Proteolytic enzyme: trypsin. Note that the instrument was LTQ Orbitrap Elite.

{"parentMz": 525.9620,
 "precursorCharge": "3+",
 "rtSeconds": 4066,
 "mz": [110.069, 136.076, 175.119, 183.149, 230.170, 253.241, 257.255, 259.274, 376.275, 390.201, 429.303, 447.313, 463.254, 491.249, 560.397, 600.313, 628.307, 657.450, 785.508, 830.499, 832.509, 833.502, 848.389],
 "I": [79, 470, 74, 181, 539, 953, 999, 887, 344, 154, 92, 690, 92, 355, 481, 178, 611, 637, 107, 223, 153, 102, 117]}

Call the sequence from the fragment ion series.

Precursor neutral mass is 1574.864 Da (m/z 525.9620, charge state 3+).

With water plus a proton (19.018) as the starting point, the y ladder from the C-terminus reads:
y1 376.275: +357.257 = K(+229.16)
y2 447.313: +71.038 = A
y3 560.397: +113.084 = L/I
y4 657.450: +97.053 = P
y(n) 785.508: +128.058 = possibly Q, or A + G
Delta mass, final y ion to intact peptide (MH+): 790.36 = a gap that this step does not resolve

From a start of one proton (1.007), the b ions read from the N-terminal end:
b1 390.201: +389.194 = C(+57.02) with the terminal +229.16
b2 491.249: +101.048 = T
b3 628.307: +137.058 = H
b5 848.389: +220.082 = possibly G + Y

From b 628.307, y 785.508 and the neutral mass: 163.06 = Y
From b 848.389, y 785.508 and the neutral mass: 57.02 = G
From b 848.389, y 657.450 and the neutral mass: 71.04 = A

Calculated mass 1574.864 Da; matched peptide [TMT6plex]-C[Carbamidomethyl]THYGAPLAK[TMT6plex]. Telling L from I takes more than these masses.

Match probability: 99%
Peak assignments: 110.069: Imm-H; 136.076: Imm-Y; 230.170: tag ion; 376.275: y1; 390.201: b1; 429.303: y2-18; 447.313: y2; 463.254: a2; 491.249: b2; 560.397: y3; 600.313: a3; 628.307: b3; 657.450: y4; 785.508: y6; 848.389: b5